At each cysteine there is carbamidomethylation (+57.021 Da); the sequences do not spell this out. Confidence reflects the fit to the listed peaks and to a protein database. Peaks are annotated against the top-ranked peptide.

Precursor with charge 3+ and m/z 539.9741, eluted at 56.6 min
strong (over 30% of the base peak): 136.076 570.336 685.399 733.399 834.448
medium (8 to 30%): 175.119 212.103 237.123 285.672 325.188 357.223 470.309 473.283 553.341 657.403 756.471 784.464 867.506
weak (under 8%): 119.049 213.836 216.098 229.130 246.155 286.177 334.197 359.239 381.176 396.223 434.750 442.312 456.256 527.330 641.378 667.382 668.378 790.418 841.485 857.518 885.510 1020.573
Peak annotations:
ion	m/z
imm. Y	136.076
y1	175.119
internal PN	212.103
internal TN	216.098
y2-NH3	229.130
y2	246.155
y5²⁺	285.672
internal PNL	325.188
b6-H2O²⁺	334.197
b3	357.223
y3	359.239
internal PNLA	396.223
b8-NH3²⁺	434.750
a4	442.312
y4-NH3	456.256
b4	470.309
y4	473.283
b5-H2O	553.341
y5	570.336
a6	657.403
b6-H2O	667.382
b6-NH3	668.378
b6	685.399
y6	733.399
a7	756.471
b7	784.464
y7	834.448
a8	857.518
b8-H2O	867.506
b8	885.510
Best match: RSILTNVTYPNLAR (confident, 99%)
Modified residues: none | Chemical formula: C71H120N22O21 | Calculated mass: 1616.8998 Da | Precursor error: +0.4 ppm | Bonds covered: 10 of 13 | Neutral mass: 1616.900 Da | Stretches of unproven order: R1-I3, T5-N6

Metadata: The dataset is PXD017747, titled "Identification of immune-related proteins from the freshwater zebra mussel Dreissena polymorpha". Material from Dreissena polymorpha was analysed. Hemolymph centrifuged into hemocytes (Tri-reagent extraction) and plasma (acetone precipitation); short SDS-PAGE migration, single band, trypsin digestion; nanoLC C18 90 min gradient, Q Exactive HF data-dependent Top20, spectral counting. The digesting enzyme was trypsin. Instrument | Q Exactive HF.